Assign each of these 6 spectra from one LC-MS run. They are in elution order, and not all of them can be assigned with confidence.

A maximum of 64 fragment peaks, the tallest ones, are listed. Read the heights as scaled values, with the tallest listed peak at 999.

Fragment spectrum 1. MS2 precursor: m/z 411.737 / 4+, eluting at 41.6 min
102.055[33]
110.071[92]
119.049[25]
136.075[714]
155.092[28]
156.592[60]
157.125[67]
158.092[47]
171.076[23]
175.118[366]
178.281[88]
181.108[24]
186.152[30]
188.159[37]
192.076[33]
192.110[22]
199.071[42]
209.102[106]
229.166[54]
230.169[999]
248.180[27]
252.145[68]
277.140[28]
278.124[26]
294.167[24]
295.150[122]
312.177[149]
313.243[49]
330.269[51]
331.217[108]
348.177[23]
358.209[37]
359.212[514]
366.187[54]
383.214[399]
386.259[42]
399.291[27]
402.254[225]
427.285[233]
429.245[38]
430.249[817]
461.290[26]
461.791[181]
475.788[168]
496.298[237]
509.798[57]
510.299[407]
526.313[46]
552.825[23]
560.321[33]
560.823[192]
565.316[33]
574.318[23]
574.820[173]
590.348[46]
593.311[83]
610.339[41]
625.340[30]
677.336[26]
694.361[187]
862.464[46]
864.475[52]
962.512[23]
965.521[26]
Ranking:
  (+229.16)-EAYK(+229.16)S(-18.01)EIAHR (fairly confident, 90%)
Theoretical neutral mass: 1642.9197 Da; Measured neutral mass: 1642.919 Da
Identified fragments: imm E 102.055 | imm H 110.071 | imm Y 136.075 | y2(2+) 156.592 | y1-NH3 158.092 | int(S(-18.01)E-CO) 171.076 | y1 175.118 | int(AH-CO) 181.108 | y3(2+) 192.110 | int(S(-18.01)E) 199.071 | int(AH) 209.102 | tag ion 230.169 | y2-H2O 294.167 | y2-NH3 295.150 | y2 312.177 | a1 331.217 | b1 359.212 | y3-NH3 366.187 | y3 383.214 | int(K(+229.16)S(-18.01)-CO) 399.291 | a2 402.254 | int(K(+229.16)S(-18.01)) 427.285 | y9(3+) 429.245 | b2 430.249 | b4(2+) 475.788 | y4 496.298 | b5(2+) 510.299 | y7(2+) 526.313 | a3 565.316 | b6(2+) 574.820 | int(YK(+229.16)S(-18.01)) 590.348 | b3 593.311 | y5 625.340 | y6-NH3 677.336 | y6 694.361

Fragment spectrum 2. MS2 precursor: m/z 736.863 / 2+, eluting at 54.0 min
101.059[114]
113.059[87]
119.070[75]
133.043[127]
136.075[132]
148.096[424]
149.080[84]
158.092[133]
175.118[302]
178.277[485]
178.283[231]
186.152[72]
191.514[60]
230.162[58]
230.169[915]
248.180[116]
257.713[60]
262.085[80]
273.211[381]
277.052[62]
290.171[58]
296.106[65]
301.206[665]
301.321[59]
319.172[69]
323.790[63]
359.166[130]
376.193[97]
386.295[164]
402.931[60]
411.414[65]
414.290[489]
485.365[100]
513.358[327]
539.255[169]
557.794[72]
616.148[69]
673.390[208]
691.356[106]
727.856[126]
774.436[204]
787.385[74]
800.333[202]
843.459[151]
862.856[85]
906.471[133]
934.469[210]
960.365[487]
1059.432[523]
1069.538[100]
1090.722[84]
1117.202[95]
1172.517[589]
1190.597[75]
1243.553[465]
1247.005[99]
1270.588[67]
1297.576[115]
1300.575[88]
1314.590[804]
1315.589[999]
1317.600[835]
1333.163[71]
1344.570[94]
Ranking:
  (+229.16)-ALVC(+57.02)TC(+57.02)YGGSR (confident, 99%)
Theoretical neutral mass: 1471.7115 Da; Measured neutral mass: 1471.711 Da
Identified fragments: imm C(cam) 133.043 | imm Y 136.075 | y1-NH3 158.092 | y1 175.118 | tag ion 230.169 | int(C(+57.02)T) 262.085 | a1 273.211 | b1 301.206 | y3 319.172 | y4-NH3 359.166 | y4 376.193 | a2 386.295 | b2 414.290 | a3 485.365 | b3 513.358 | y5 539.255 | b4 673.390 | parent-H2O(2+) 727.856 | b5 774.436 | y7 800.333 | a6 906.471 | b6 934.469 | y8 960.365 | y9 1059.432 | y10 1172.517

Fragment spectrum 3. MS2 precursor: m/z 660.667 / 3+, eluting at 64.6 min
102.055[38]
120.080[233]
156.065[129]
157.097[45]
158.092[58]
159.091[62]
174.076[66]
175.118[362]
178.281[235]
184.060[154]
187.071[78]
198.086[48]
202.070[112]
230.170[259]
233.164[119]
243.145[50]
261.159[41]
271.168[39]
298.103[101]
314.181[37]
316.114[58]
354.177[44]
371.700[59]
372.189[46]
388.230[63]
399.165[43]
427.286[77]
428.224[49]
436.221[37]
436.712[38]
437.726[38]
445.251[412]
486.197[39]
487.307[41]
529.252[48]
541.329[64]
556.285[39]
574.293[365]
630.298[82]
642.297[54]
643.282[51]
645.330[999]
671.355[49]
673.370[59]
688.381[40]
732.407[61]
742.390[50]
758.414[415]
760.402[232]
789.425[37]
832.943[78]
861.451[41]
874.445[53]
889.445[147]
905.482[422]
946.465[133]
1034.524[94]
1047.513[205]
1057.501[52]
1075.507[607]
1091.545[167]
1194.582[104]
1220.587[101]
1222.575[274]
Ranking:
  (+229.16)-TNSK(+100.02)EGEFIAEGGGVR (fairly confident, 90%)
Theoretical neutral mass: 1978.9799 Da; Source protein: Fibrinogen alpha chain (FGA, P68213); Measured neutral mass: 1978.979 Da
Identified fragments: imm E 102.055 | imm F 120.080 | int(GV) 157.097 | y1-NH3 158.092 | y1 175.118 | int(EG) 187.071 | tag ion 230.170 | int(FI-CO) 233.164 | int(FI) 261.159 | int(EGE-H2O) 298.103 | y3-NH3 314.181 | int(EGE) 316.114 | b4-H2O(2+) 371.700 | b4-NH3(2+) 372.189 | y4 388.230 | y5-NH3 428.224 | b5-H2O(2+) 436.221 | b5-NH3(2+) 436.712 | y5 445.251 | b7-H2O(2+) 529.252 | y6-H2O 556.285 | y6 574.293 | y7 645.330 | a4 732.407 | b4-H2O 742.390 | y8 758.414 | b4 760.402 | a5 861.451 | b5 889.445 | y9 905.482 | b6 946.465 | y10 1034.524 | a7 1047.513 | b7-H2O 1057.501 | b7 1075.507 | y11 1091.545 | a8 1194.582 | y12 1220.587 | b8 1222.575

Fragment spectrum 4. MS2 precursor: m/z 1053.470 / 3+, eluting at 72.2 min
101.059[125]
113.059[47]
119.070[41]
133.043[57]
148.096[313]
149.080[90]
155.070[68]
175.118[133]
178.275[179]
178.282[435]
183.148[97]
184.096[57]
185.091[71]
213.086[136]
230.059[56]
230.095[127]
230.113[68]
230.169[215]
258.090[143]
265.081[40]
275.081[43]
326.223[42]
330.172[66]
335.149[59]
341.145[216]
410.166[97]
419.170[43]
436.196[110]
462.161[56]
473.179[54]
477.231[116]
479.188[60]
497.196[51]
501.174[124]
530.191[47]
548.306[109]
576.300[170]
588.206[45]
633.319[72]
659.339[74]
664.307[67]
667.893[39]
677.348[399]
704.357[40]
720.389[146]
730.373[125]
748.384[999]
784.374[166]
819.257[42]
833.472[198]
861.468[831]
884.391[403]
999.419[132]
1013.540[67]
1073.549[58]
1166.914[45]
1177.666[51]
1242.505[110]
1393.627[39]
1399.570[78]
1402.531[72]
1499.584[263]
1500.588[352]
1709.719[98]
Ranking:
  (+229.16)-SC(+57.02)VTAIPDQC(+57.02)SPLPC(+57.02)NEDGYK(+100.02)TC(+57.02)R with an M+1 precursor (fairly confident, 90%)
Theoretical neutral mass: 3156.3823 Da; Measured neutral mass: 3157.388 Da (M+1 peak)
Identified fragments: imm C(cam) 133.043 | y1 175.118 | int(SP) 185.091 | int(PD) 213.086 | int(PC(+57.02)-CO) 230.095 | tag ion 230.169 | int(PC(+57.02)) 258.090 | int(C(+57.02)N) 275.081 | y2 335.149 | int(PDQ) 341.145 | y3-NH3 419.170 | y3 436.196 | int(QC(+57.02)SP) 473.179 | b2 477.231 | int(PDQC(+57.02)) 501.174 | a3 548.306 | b3 576.300 | int(PDQC(+57.02)S) 588.206 | b4-H2O 659.339 | y4 664.307 | b4 677.348 | a5 720.389 | b5-H2O 730.373 | b5 748.384 | a6 833.472 | b6 861.468 | y6 884.391 | y7 999.419 | b8 1073.549 | y9 1242.505 | y10 1402.531 | y11 1499.584 | y11 M+1 1500.588 | y13 1709.719

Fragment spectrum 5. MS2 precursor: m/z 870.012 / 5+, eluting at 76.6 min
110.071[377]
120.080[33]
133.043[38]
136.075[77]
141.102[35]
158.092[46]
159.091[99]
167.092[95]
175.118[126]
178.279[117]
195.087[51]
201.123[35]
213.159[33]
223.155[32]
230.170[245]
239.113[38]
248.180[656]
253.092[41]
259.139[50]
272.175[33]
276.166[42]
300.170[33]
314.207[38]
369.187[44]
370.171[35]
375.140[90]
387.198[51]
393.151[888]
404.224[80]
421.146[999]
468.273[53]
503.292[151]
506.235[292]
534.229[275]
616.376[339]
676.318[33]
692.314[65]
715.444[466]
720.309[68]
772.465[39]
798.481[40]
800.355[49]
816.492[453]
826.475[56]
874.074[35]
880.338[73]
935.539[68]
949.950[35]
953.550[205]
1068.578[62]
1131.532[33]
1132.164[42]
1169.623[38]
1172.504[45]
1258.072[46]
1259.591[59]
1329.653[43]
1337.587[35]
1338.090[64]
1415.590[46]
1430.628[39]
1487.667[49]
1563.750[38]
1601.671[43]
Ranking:
  (+229.16)-QDGHLWC(+57.02)STTSN(-17.03)YEQDQK(+229.16)YSFC(+57.02)TDHTVLVQTR (doubtful, 15%)
  (+229.16)-Q(-17.03)DGHLWC(+57.02)STTSNYEQDQK(+229.16)YSFC(+57.02)TDHTVLVQTR (doubtful, 15%)
  another sequence or form (leaning, 70%)
The fragments leave the site open.
Measured neutral mass: 4345.024 Da
Identified fragments for the leading candidate: imm H 110.071 | imm F 120.080 | imm C(cam) 133.043 | imm Y 136.075 | y1-NH3 158.092 | imm W 159.091 | y1 175.118 | tag ion 230.170 | y2-NH3 259.139 | y2 276.166 | int(TVL) 314.207 | y3-NH3 387.198 | y3 404.224 | y8-H2O(2+) 468.273 | y4 503.292 | y5 616.376 | y6 715.444 | y7-H2O 798.481 | b12(2+) 800.355 | y7 816.492 | b18(3+) 874.074 | y8-H2O 935.539 | y8 953.550 | y9 1068.578 | y10 1169.623 | y11 1329.653 | y13 1563.750

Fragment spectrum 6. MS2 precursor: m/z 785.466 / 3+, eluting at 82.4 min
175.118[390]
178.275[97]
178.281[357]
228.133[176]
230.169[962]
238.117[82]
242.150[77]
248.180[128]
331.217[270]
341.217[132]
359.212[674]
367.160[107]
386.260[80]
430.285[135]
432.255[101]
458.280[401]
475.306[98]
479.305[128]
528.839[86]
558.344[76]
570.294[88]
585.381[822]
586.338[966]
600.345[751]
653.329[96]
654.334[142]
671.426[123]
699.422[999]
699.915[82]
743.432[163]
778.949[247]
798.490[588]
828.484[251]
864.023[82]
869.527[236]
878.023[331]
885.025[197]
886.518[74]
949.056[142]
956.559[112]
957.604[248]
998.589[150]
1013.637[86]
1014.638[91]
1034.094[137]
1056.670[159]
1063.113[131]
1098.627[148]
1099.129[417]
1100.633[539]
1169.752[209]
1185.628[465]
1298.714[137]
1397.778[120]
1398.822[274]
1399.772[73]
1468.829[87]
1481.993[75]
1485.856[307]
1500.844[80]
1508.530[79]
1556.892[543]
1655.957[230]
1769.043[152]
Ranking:
  (+229.16)-EVQLVASGGDLVK(+229.16)PAGSLR (leaning, 75%)
  another sequence or form (doubtful, 25%)
Measured neutral mass: 2353.376 Da
Identified fragments: y1 175.118 | int(VQ) 228.133 | tag ion 230.169 | int(QL) 242.150 | a1 331.217 | int(VQL) 341.217 | b1 359.212 | a2 430.285 | y4 432.255 | b2 458.280 | y7(2+) 479.305 | y8(2+) 528.839 | a3 558.344 | y9(2+) 585.381 | b3 586.338 | y6 600.345 | a4 671.426 | b4 699.422 | y12(2+) 699.915 | y13(2+) 743.432 | y14(2+) 778.949 | b5 798.490 | y15(2+) 828.484 | b6 869.527 | b13(2+) 878.023 | y16(2+) 885.025 | y17(2+) 949.056 | b7 956.559 | y7 957.604 | y18(2+) 998.589 | b17(2+) 1034.094 | y8 1056.670 | y9 1169.752 | b10 1185.628 | b11 1298.714 | b12 1397.778 | y12 1398.822 | y13-NH3 1468.829 | y13 1485.856 | y14 1556.892 | y15 1655.957 | y16 1769.043

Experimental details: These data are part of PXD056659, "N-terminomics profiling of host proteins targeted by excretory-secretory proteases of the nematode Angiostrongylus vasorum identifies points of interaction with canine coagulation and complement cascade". Species listed for the study: Canis lupus familiaris and Angiostrongylus vasorum. The study asks which canine blood proteins are cleaved by excretory/secretory proteins (ESP, containing proteases) of the nematode Angiostrongylus vasorum. Plasma and serum from 5 healthy dogs were incubated with ESP or PBS. N-terminal peptides were enriched by TAILS with TMT10plex labelling, so each run holds all 10 samples of one material, injected in technical triplicate. Experimental condition: material: plasma (citrate); health: healthy; tmt channels: Angiostrongylus vasorum ESP-treated and PBS control, 5 dogs each; extract: post-polymer N-terminal peptides (TAILS). Cleavage enzyme: trypsin. Acquisition: HCD on Orbitrap Fusion Lumos.